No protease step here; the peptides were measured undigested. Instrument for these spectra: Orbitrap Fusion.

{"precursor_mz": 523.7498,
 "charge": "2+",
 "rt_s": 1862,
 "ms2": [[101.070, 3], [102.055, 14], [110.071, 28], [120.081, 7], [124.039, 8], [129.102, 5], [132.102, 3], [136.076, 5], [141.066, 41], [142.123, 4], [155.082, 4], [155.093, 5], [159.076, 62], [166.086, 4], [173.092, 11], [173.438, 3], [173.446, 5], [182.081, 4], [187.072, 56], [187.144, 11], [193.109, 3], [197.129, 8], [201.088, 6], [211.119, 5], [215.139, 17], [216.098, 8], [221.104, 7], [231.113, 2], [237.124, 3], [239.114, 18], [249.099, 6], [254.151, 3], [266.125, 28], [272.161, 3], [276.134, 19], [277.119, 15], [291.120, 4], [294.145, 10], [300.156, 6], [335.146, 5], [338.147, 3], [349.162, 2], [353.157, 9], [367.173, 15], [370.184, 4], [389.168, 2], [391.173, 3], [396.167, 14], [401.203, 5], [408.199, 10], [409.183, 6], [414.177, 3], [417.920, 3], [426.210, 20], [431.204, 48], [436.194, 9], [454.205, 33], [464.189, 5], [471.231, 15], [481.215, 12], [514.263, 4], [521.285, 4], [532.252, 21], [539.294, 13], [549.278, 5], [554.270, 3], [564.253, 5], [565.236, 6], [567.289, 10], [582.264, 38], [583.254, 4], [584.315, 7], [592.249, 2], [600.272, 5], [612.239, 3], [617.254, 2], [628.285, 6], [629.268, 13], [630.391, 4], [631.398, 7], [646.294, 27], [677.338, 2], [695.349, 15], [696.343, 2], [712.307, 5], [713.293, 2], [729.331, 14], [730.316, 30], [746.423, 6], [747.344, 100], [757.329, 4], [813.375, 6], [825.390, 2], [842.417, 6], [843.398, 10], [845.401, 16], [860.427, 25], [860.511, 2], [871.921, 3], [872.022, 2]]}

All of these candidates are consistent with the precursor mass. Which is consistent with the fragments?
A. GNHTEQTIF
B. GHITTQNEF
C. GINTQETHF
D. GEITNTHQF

D (GEITNTHQF). b and y ions with a match: 1 for A, 1 for B, 2 for C and 10 for D.

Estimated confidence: 99%
Fragment annotation: 101.070 [Imm-Q], 102.055 [Imm-E], 110.071 [Imm-H], 120.081 [Imm-F], 159.076 [a2], 166.086 [y1], 187.072 [b2], 187.144 [int(IT-CO)], 197.129 [int(IT-H2O)], 211.119 [int(TH-CO)], 215.139 [int(IT)], 216.098 [int(TN)], 221.104 [int(TH-H2O)], 239.114 [int(TH)], 266.125 [int(HQ)], 272.161 [a3], 276.134 [y2-H2O], 277.119 [y2-NH3], 294.145 [y2], 300.156 [b3], 335.146 [int(NTH-H2O)], 349.162 [int(THQ-H2O)], 353.157 [int(NTH)], 367.173 [int(THQ)], 401.203 [b4], 414.177 [y3-NH3], 431.204 [y3], 454.205 [int(TNTH)], 481.215 [int(NTHQ)], 532.252 [y4], 628.285 [y5-H2O], 629.268 [y5-NH3], 646.294 [y5], 729.331 [y6-H2O], 730.316 [y6-NH3], 747.344 [y6], 842.417 [y7-H2O], 843.398 [y7-NH3], 860.427 [y7]